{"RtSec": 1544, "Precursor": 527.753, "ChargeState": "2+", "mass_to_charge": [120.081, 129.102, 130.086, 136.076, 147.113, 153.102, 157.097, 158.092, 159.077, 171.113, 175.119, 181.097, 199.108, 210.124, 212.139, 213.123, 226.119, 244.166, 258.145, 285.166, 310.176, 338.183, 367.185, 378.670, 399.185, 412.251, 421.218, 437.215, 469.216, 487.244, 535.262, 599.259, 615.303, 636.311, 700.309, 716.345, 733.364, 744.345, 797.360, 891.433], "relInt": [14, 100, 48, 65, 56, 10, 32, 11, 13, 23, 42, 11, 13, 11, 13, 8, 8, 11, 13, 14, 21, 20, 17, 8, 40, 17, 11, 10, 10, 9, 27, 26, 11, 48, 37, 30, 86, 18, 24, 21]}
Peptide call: VGTPTNM(ox)YR
Chance of being right: 99%
Also possible: n/a
Formula: C44H71N13O15S; Calculated monoisotopic mass: 1053.4913 Da; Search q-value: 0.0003; Source protein: UPF0033 domain-containing protein (TDE_0677, Q73PW8); Organism: Treponema denticola
Peak assignments:
- a(2), 129.10
- immonium Y, 136.08
- b(2), 157.10
- y(1)-NH3, 158.09
- int GT, 159.08
- int TP-CO, 171.11
- y(1), 175.12
- int TP-H2O, 181.10
- int TP, 199.11
- b(3), 258.15
- y(2), 338.18
- y(6)-CH4SO++, 367.19
- y(6)++, 399.19
- y(3)-CH4SO, 421.22
- y(8)-H2O++, 469.22
- y(4)-CH4SO, 535.26
- y(4), 599.26
- y(5)-CH4SO, 636.31
- y(5), 700.31
- y(6)-CH4SO, 733.36
- y(6), 797.36
- y(8)-CH4SO, 891.43

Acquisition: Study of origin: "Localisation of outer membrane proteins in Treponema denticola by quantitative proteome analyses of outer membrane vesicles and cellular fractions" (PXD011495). Sample species: Treponema denticola ATCC 35405. The sample: strain: ATCC 35405. Proteolysis was carried out with trypsin. The measurements used Q Exactive as the mass spectrometer and HCD for fragmentation.